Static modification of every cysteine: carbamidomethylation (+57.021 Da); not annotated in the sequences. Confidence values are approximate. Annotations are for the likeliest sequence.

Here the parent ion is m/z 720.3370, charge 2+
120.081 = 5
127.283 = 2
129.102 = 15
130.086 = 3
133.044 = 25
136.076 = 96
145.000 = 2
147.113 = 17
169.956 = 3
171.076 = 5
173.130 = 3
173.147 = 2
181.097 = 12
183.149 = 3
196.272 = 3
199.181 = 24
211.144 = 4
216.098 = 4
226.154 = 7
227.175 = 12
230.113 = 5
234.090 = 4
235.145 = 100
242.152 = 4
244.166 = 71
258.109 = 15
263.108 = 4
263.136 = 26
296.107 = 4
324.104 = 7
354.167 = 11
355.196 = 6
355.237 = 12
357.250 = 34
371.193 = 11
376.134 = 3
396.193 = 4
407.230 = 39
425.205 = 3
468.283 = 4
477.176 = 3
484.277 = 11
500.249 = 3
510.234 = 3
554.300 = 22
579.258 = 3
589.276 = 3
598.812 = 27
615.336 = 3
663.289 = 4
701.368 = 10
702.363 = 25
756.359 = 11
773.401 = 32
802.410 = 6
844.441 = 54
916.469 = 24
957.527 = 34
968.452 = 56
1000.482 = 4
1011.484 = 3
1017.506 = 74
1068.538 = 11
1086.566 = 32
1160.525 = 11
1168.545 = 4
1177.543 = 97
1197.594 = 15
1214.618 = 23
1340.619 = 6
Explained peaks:
m/z 147.11: y1 +K
m/z 244.17: y2 +P
m/z 407.23: y3 +Y
m/z 554.30: y4 +F
m/z 701.37: y5 +F
m/z 802.41: y6 +T
m/z 916.47: y7 +N
m/z 1017.51: y8 +T
m/z 1177.54: y9 +C
m/z 589.28: y9++
m/z 1340.62: y10 +Y
m/z 263.14: b2 +VY
m/z 129.10: y1-H2O
m/z 130.09: y1-NH3
m/z 226.15: y2-H2O
m/z 1000.48: y8-NH3
m/z 500.25: y8-H2O++
m/z 1160.53: y9-NH3
m/z 235.15: a2
m/z 216.10: internal TN
m/z 296.11: internal YC-CO
m/z 324.10: internal YC
m/z 396.19: internal TFF
m/z 477.18: internal CTNT
m/z 510.23: internal NTFF
m/z 120.08: immonium F
m/z 133.04: immonium C(cam)
m/z 136.08: immonium Y
Candidates:
- VYCTNTFFYPK	99%
Modifications: only the fixed ones
Mass error: +0.2 ppm
Matched intensity: 56%
Bonds covered: 10 of 10
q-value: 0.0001
Protein: Sentrin-specific protease 1-like (LOC113493062, A0A7E5VED1)
Organism: Trichoplusia ni
Precursor neutral mass: 1438.659 Da
Order not fixed by the main ion series: none

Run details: Species listed for the study: Spodoptera frugiperda and Trichoplusia ni. Sample conditions: strain: High Five; material: cells; extract: tryptic peptides, high pH reversed-phase prefractionated; method: MaxQuant Andromeda peak list, HCD FTMS. Proteolytic enzyme: trypsin. Fragment m/z values are singly charged equivalents where a charge could be assigned, and as recorded otherwise.